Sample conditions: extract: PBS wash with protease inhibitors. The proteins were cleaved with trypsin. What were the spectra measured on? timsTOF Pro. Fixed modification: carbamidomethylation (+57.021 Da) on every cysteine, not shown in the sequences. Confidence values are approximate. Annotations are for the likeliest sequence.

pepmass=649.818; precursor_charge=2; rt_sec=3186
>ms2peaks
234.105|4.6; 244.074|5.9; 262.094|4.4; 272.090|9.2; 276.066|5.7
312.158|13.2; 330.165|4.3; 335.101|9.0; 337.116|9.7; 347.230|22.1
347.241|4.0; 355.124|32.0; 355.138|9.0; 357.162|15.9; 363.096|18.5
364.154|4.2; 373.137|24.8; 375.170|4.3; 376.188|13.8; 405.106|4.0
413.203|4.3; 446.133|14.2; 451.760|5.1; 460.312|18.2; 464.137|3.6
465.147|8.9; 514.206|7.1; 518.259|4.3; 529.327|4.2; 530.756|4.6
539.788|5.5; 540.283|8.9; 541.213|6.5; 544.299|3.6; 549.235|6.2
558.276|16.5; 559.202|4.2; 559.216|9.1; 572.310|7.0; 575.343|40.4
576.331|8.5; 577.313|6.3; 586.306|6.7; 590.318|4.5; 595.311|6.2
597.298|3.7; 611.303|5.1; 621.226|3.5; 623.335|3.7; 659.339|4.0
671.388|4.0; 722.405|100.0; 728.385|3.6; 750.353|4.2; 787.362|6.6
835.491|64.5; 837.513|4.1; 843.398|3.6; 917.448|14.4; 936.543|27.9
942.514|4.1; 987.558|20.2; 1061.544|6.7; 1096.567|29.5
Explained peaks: none
Rank 1: unassigned